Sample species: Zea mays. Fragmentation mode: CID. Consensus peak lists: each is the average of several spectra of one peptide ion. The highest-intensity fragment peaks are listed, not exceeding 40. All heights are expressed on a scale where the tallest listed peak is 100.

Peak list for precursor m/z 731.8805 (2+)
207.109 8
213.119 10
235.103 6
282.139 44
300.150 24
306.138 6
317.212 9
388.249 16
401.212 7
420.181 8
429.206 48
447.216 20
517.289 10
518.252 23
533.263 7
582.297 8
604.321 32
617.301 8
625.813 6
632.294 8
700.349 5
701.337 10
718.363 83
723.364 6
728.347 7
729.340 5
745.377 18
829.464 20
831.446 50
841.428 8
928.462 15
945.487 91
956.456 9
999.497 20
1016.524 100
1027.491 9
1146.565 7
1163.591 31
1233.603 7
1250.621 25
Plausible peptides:
1) (ac)-AVSFANLNSEAGLK [0.99]
Chemical formula: C64H103N17O22
Calculated monoisotopic mass: 1461.7464 Da
Stretches of unproven order: A1-V2, G12-K14
Fragment matches:
207.109 8 int(SF-28)
213.119 10 b2
235.103 6 int(SF)
282.139 44 b3-18
300.150 24 b3
306.138 6 int(SFA)
317.212 9 y3
388.249 16 y4
401.212 7 ?
420.181 8 int(SFAN)
429.206 48 b4-18
447.216 20 b4
517.289 10 y5
518.252 23 b5
533.263 7 ?
582.297 8 y11^2
604.321 32 y6
617.301 8 y12-17^2
625.813 6 y12^2
632.294 8 b6
700.349 5 y7-18
701.337 10 y7-17
718.363 83 y7
723.364 6 p-17^2
728.347 7 b7-17
729.340 5 b7-17 M+1
745.377 18 b7
829.464 20 ?
831.446 50 y8
841.428 8 ?
928.462 15 ?
945.487 91 y9
956.456 9 ?
999.497 20 y10-17
1016.524 100 y10
1027.491 9 ?
1146.565 7 ?
1163.591 31 y11
1233.603 7 y12-17
1250.621 25 y12